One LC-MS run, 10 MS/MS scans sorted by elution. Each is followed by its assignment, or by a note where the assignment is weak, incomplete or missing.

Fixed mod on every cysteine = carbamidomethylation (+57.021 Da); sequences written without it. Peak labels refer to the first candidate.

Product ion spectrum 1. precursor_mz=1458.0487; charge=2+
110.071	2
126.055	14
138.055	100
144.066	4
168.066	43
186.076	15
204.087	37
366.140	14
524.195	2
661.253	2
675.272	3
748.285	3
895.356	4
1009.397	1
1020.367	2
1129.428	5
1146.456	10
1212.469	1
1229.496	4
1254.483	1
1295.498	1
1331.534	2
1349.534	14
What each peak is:
m/z 110.071: Imm-H
m/z 138.055: HexNAc fragment oxonium
m/z 144.066: HexNAc fragment oxonium
m/z 168.066: HexNAc-2H2O oxonium
m/z 186.076: HexNAc-H2O oxonium
m/z 204.087: HexNAc oxonium
m/z 366.140: HexHexNAc oxonium
m/z 524.195: y4
m/z 661.253: y5
m/z 675.272: Y1++
m/z 748.285: y6
m/z 895.356: y7
m/z 1009.397: y8
m/z 1146.456: Y0
m/z 1349.534: Y1
Putative peptide: HNFSHCCGK, glycosylated (about 1769 Da of glycan, composition uncertain) - fairly confident, 90%

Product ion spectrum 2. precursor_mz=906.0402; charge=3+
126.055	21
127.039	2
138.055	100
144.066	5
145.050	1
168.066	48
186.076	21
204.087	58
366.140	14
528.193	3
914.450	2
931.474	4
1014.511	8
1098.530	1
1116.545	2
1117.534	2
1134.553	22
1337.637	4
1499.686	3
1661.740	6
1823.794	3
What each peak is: none made
Putative peptide: no reliable match

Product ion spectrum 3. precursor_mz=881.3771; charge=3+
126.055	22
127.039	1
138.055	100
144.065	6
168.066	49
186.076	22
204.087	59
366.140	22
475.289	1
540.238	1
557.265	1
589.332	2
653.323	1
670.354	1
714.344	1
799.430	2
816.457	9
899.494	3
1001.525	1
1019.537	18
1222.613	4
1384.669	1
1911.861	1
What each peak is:
m/z 138.055: HexNAc fragment oxonium
m/z 144.065: HexNAc fragment oxonium
m/z 168.066: HexNAc-2H2O oxonium
m/z 186.076: HexNAc-H2O oxonium
m/z 204.087: HexNAc oxonium
m/z 366.140: HexHexNAc oxonium
m/z 475.289: y4
m/z 540.238: b5-NH3
m/z 557.265: b5
m/z 589.332: y5
m/z 653.323: b6-NH3
m/z 670.354: b6
m/z 816.457: Y0
m/z 1019.537: Y1
m/z 1222.613: Y2
m/z 1384.669: Y3
Putative peptide: LN(+1825.66)NSQIK - fairly confident, 90%

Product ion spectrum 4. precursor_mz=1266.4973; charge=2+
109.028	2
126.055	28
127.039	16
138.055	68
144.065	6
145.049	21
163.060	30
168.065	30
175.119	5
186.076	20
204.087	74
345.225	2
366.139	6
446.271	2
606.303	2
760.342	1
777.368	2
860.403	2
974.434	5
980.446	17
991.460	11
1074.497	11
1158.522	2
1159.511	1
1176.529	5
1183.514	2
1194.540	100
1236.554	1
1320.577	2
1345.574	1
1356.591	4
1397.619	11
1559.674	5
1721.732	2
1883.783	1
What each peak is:
m/z 138.055: HexNAc fragment oxonium
m/z 144.065: HexNAc fragment oxonium
m/z 168.065: HexNAc-2H2O oxonium
m/z 175.119: y1
m/z 186.076: HexNAc-H2O oxonium
m/z 204.087: HexNAc oxonium
m/z 345.225: y3
m/z 366.139: HexHexNAc oxonium
m/z 446.271: y4
m/z 606.303: y5
m/z 760.342: y7-NH3
m/z 777.368: y7
m/z 991.460: Y0
m/z 1194.540: Y1
m/z 1397.619: Y2
m/z 1559.674: Y3
m/z 1721.732: Y4
m/z 1883.783: Y5
Putative peptide: VDGN(+1540.53)CTGLR - fairly confident, 90%

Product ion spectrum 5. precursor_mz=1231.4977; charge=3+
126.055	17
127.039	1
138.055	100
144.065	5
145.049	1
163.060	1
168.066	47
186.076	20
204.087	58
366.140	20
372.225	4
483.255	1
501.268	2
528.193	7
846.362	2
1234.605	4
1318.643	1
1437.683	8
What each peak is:
m/z 138.055: HexNAc fragment oxonium
m/z 144.065: HexNAc fragment oxonium
m/z 168.066: HexNAc-2H2O oxonium
m/z 186.076: HexNAc-H2O oxonium
m/z 204.087: HexNAc oxonium
m/z 366.140: HexHexNAc oxonium
m/z 372.225: y3
m/z 483.255: y4-H2O
m/z 501.268: y4
m/z 528.193: Hex2HexNAc oxonium
m/z 846.362: b8-NH3
m/z 1234.605: Y0
m/z 1437.683: Y1
Putative peptide: FANNTSVEPQK, glycosylated (about 2458 Da of glycan, composition uncertain) - fairly confident, 90%

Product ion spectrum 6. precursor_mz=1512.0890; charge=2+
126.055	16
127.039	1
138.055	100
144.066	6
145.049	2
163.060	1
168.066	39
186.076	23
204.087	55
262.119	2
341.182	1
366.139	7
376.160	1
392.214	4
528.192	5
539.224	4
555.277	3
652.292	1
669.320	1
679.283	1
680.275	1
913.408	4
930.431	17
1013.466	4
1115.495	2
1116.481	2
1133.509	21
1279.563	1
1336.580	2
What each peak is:
m/z 138.055: HexNAc fragment oxonium
m/z 144.066: HexNAc fragment oxonium
m/z 168.066: HexNAc-2H2O oxonium
m/z 186.076: HexNAc-H2O oxonium
m/z 204.087: HexNAc oxonium
m/z 262.119: b2
m/z 366.139: HexHexNAc oxonium
m/z 376.160: b3
m/z 392.214: y4
m/z 528.192: Hex2HexNAc oxonium
m/z 539.224: b4
m/z 555.277: y5
m/z 652.292: y6-NH3
m/z 669.320: y6
m/z 679.283: b6-H2O
m/z 930.431: Y0
m/z 1133.509: Y1
m/z 1279.563: Y1+Fuc
m/z 1336.580: Y2
Putative peptide: NFN(+2092.75)YSASK - fairly confident, 90%

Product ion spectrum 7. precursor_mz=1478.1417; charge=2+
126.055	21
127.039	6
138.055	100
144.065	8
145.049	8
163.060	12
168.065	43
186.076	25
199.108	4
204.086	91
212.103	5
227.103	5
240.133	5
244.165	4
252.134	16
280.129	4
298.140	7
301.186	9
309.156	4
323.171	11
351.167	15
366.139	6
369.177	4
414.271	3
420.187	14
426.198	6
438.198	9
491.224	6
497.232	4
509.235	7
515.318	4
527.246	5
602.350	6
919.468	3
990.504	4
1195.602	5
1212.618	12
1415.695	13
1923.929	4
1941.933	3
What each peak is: none made
Putative peptide: none found

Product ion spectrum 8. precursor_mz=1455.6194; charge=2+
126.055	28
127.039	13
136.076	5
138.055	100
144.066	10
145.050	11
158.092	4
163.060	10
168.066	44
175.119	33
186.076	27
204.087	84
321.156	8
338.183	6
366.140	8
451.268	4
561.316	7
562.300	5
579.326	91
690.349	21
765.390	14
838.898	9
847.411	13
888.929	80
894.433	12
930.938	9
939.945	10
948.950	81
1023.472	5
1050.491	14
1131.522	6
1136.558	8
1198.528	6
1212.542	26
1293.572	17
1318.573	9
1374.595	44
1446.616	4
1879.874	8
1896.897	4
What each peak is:
m/z 136.076: Imm-Y
m/z 138.055: HexNAc fragment oxonium
m/z 144.066: HexNAc fragment oxonium
m/z 158.092: a2
m/z 168.066: HexNAc-2H2O oxonium
m/z 175.119: y1
m/z 186.076: HexNAc-H2O oxonium
m/z 204.087: HexNAc oxonium
m/z 321.156: y2-NH3
m/z 338.183: y2
m/z 366.140: HexHexNAc oxonium
m/z 451.268: y3
m/z 561.316: y4-H2O
m/z 562.300: y4-NH3
m/z 579.326: y4
m/z 690.349: y11++
m/z 765.390: y6
m/z 847.411: Y0++
m/z 894.433: y7
m/z 948.950: Y1++
m/z 1023.472: y8
m/z 1050.491: Y2++
m/z 1131.522: Y3++
m/z 1136.558: y9
m/z 1212.542: Y4++
m/z 1293.572: Y5++
m/z 1896.897: Y1
Putative peptide: AN(+1216.42)ESRLEEADQLYR - fairly confident, 90%

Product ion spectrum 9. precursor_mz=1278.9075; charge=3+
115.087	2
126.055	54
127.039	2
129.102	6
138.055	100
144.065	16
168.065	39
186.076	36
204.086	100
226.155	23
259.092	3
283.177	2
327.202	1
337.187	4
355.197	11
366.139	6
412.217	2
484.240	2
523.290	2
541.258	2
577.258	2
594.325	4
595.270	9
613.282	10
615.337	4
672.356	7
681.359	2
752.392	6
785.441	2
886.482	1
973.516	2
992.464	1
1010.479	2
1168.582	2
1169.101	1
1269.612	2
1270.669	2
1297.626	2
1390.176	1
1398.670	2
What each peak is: none made
Putative peptide: none found

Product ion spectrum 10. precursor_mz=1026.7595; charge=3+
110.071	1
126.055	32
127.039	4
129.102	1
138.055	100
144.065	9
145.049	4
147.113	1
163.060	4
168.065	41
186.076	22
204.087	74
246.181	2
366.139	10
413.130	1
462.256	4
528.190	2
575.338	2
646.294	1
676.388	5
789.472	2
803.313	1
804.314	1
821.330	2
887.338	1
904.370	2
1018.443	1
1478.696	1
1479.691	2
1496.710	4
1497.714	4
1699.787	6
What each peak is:
m/z 129.102: y1-H2O
m/z 138.055: HexNAc fragment oxonium
m/z 144.065: HexNAc fragment oxonium
m/z 147.113: y1
m/z 168.065: HexNAc-2H2O oxonium
m/z 186.076: HexNAc-H2O oxonium
m/z 204.087: HexNAc oxonium
m/z 246.181: y2
m/z 366.139: HexHexNAc oxonium
m/z 413.130: b4-H2O
m/z 462.256: y4
m/z 528.190: Hex2HexNAc oxonium
m/z 575.338: y5
m/z 676.388: y6
m/z 789.472: y7
m/z 803.313: b7-H2O
m/z 821.330: b7
m/z 904.370: b8-H2O
m/z 1018.443: b9-NH3
m/z 1496.710: Y0
m/z 1497.714: Y0 M+1
m/z 1699.787: Y1
Putative peptide: EADDYN(+1581.56)LTISEVK - fairly confident, 90%

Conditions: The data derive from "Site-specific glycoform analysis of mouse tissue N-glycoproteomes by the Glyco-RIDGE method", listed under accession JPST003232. Source species: Mus musculus. Conditions of this sample: material: pancreas. Protease: trypsin. Data were collected on LTQ Orbitrap Velos.